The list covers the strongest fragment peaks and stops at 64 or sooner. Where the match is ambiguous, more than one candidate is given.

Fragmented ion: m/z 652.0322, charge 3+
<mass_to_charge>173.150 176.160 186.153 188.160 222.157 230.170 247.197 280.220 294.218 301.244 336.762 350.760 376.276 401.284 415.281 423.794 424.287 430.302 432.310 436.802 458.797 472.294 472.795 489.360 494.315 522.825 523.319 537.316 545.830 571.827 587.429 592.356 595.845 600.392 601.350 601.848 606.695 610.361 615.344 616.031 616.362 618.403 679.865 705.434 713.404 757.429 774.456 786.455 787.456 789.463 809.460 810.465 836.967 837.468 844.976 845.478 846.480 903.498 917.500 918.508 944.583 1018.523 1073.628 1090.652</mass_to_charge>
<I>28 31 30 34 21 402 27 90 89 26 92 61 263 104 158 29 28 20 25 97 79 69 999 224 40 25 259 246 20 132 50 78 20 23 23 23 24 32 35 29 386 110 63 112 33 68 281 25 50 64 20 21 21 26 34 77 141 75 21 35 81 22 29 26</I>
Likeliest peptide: [TMT6plex]-K[TMT6plex]IEDELITFVC[Carbamidomethyl]E, leaning
Annotation: intact tag (230.17); b1++ (294.22); b2++ (350.76); b3++ (415.28); b4++ (472.80); b5++ (537.32); b1 (587.43); b9++ (774.46); b4 (944.58); b5 (1073.63)

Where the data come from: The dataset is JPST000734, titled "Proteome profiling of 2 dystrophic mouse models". Sample organism: Mus musculus. The sample: strain: C57BL/6 background; material: tibialis anterior muscle; health: mixed: healthy and Duchenne muscular dystrophy models; time: 80 weeks of age; multiplexed genotypes: wild type, mdx, mdx52 (3 mice each); fraction: IEF fraction 47. Proteolysis was carried out with trypsin. The measurements used Q Exactive as the mass spectrometer and HCD for fragmentation.